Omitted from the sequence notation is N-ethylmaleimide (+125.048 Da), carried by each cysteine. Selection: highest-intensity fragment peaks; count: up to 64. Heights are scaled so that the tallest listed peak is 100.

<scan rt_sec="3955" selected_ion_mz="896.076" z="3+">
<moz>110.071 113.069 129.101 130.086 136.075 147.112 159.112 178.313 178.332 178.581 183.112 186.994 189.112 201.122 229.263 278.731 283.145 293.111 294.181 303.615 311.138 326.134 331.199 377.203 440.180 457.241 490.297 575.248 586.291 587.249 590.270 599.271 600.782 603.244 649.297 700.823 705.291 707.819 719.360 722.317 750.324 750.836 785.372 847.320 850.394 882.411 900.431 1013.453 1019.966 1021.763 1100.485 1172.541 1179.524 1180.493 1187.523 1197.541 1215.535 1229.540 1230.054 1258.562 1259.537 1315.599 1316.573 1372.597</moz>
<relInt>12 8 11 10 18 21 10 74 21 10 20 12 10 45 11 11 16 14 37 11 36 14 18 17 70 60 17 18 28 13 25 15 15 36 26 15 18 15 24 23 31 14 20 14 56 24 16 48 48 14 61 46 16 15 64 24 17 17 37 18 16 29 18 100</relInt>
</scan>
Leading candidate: EVDPAHPPGPMSVGGASSYMNDLTEK 99%
Theoretical neutral mass: 2685.2051 Da
Explained intensity: 43%
Bonds covered: 15 of 25
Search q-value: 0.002
Observed mass: 2685.206 Da
Order not fixed by the main ion series: E1-V2, D3-H6, P7-G9, P10-S12, N21-D22, T24-E25
Fragment annotation:
ion	m/z
immonium H	110.071
y1-H2O	129.101
y1-NH3	130.086
immonium Y	136.075
y1	147.112
a2	201.122
b3-H2O	326.134
y3	377.203
y4	490.297
b12-H2O++	599.271
b6	649.297
y6	719.360
y7	850.394
b9-H2O	882.411
b9	900.431
y8	1013.453
y9	1100.485
y10	1187.523
b12-H2O	1197.541
b12	1215.535
y24++	1229.540
y11	1258.562
y12	1315.599
y13	1372.597

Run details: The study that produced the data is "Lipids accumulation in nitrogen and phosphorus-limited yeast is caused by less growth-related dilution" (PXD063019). The study's record names Yarrowia lipolytica and Rhodotorula toruloides. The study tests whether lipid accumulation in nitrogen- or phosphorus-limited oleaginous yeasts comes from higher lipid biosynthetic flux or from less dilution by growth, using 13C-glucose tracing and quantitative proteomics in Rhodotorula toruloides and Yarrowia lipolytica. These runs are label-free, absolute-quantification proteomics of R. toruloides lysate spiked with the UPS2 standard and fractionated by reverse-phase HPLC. Cryomilled cells lysed in SDS, reduced, NEM-alkylated, methanol-chloroform precipitated, UPS2 spiked, LysC/trypsin digested, medium-pH reverse-phase fractionated into 24 fractions; label-free DDA on nLC-1200 with Orbitrap Fusion Lumos, 90-min gradient. Sample details: strain: IFO0880; material: cells; method: label-free data-dependent acquisition, Orbitrap Fusion Lumos. Proteolysis: trypsin. Ion dissociation was performed by HCD.